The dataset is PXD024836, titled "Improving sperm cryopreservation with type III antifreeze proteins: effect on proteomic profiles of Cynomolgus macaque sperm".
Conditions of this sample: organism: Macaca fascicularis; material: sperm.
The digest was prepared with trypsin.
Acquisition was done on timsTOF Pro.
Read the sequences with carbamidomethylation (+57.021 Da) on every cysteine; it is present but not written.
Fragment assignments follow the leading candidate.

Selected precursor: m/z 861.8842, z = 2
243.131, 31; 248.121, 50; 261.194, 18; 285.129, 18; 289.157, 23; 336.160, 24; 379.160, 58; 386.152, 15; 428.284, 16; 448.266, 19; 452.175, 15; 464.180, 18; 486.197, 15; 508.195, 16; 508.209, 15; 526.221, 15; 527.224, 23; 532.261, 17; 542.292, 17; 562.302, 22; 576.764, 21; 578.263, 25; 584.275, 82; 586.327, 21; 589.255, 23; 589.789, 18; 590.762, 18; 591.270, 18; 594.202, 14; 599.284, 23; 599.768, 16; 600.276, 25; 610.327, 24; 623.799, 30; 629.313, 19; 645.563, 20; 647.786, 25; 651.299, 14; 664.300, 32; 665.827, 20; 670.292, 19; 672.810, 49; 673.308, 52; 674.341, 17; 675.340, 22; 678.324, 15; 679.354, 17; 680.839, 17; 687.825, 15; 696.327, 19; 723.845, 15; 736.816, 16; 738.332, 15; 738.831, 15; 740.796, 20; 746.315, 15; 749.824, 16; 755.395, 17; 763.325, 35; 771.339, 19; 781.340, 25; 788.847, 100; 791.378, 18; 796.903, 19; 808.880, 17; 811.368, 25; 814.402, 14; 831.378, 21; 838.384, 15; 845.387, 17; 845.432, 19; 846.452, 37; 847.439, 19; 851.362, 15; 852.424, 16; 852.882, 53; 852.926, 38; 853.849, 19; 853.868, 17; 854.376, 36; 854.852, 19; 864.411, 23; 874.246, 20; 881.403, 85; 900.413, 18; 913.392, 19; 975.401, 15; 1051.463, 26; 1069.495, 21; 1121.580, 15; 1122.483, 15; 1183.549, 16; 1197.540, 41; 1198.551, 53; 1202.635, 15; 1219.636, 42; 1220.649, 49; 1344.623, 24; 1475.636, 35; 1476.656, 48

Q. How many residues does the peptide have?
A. 15 residues in total.

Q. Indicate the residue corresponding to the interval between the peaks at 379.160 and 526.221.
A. A residue mass of 147.068, that of phenylalanine (F), matches the observed gap of 147.061.

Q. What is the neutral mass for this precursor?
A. First m/z − 1.00728, then × 2: 1721.754 Da.

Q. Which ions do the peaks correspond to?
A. y2 at 248.121, y3 at 379.160, y4 at 526.221, y8 at 913.392, b2 at 285.129, b5 at 584.275, b8 at 881.403, b10 at 1069.495, b11 at 1197.540, b11(2+) at 599.284, b12 at 1344.623, b12(2+) at 672.810, b13 at 1475.636, b13(2+) at 738.332, b14(2+) at 788.847, y4-H2O at 508.209, y10-NH3 at 1122.483, b10-H2O at 1051.463, b11-NH3(2+) at 590.762, b12-NH3(2+) at 664.300, parent-H2O(2+) at 852.882, b12(2+) 13C at 673.308, b13(2+) 13C at 738.831, b11 13C at 1198.551

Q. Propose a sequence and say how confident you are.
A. FHLGEPEASTQFMTQ 0.99